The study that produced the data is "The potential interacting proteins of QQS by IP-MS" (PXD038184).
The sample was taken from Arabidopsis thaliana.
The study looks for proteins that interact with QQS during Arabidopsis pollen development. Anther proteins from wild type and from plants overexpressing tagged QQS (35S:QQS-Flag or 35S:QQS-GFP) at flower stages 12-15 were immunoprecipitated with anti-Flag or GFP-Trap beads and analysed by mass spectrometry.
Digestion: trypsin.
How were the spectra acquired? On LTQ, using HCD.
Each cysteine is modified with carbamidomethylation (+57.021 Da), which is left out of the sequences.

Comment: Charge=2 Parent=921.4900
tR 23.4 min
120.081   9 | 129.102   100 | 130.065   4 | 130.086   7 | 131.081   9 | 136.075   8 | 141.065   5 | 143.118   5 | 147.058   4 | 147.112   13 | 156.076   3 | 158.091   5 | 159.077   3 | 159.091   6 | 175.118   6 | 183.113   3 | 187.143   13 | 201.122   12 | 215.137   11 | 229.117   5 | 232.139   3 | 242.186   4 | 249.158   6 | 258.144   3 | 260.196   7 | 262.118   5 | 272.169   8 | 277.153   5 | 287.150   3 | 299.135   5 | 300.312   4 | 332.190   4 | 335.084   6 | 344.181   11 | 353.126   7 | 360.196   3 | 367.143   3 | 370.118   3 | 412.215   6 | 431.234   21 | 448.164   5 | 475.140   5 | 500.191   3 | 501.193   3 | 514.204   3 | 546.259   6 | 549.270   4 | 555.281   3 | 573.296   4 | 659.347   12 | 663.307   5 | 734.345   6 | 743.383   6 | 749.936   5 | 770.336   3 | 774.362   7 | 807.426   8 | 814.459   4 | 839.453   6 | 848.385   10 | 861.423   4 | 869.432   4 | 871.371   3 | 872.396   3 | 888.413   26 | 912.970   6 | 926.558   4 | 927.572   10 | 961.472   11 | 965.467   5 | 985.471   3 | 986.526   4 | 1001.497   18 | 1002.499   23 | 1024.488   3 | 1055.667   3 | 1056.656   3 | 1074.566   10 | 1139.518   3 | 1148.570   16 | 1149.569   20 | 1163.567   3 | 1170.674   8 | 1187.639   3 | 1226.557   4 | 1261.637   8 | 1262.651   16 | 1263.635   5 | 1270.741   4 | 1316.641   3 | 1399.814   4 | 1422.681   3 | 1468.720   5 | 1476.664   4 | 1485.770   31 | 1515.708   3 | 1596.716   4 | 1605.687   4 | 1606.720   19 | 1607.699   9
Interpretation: unassigned
Neutral mass: 1840.965 Da